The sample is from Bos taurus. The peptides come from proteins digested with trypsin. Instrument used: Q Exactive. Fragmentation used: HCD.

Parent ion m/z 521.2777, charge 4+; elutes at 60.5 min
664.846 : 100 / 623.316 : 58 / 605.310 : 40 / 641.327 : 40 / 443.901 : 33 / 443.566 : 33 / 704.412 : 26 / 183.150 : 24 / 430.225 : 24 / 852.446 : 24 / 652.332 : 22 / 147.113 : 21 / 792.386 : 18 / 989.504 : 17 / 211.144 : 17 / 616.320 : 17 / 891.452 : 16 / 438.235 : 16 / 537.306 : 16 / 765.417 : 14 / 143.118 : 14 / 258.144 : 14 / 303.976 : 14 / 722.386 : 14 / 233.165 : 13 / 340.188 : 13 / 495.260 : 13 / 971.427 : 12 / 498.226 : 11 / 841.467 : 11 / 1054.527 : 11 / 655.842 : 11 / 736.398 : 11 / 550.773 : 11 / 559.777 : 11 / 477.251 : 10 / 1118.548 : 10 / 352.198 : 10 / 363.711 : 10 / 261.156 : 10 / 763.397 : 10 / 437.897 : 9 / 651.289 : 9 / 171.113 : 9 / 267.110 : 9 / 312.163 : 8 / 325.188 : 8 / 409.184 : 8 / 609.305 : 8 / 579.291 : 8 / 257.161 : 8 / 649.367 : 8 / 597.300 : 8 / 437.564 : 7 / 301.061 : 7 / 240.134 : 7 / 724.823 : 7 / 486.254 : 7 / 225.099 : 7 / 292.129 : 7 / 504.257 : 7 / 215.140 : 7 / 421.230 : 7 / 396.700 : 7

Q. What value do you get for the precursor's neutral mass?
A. 2081.082 Da, where the mass equals 4 times (m/z − 1.00728).

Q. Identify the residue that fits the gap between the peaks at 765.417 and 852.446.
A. Taking the difference yields 87.029, in agreement with serine (S), residue mass 87.032.

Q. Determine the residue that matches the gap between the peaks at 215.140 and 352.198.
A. The spacing comes out at 137.058. That corresponds to histidine (H), residue mass 137.059.

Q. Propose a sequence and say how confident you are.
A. LTHSTTLPLEHSIDVYQK
Estimated probability: 0.99

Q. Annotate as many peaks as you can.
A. 147.113 y1, 183.150 int LP-CO, 211.144 int LP, 215.140 b2, 225.099 int HS, 257.161 y2-H2O, 258.144 y2-NH3, 267.110 int EH, 292.129 int YQ, 312.163 b6-H2O++, 340.188 int PLE, 352.198 b3, 438.235 y3, 443.566 y11+++, 443.901 y11+++ isotope, 486.254 y8-H2O++, 495.260 y8++, 537.306 y4, 550.773 y9-H2O++, 559.777 y9++, 616.320 y10++, 641.327 b6, 652.332 y5, 655.842 y11-H2O++, 664.846 y11++, 736.398 b7-H2O, 763.397 y13-NH3++, 765.417 y6, 852.446 y7, 989.504 y8, 1118.548 y9

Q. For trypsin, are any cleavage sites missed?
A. The peptide contains none.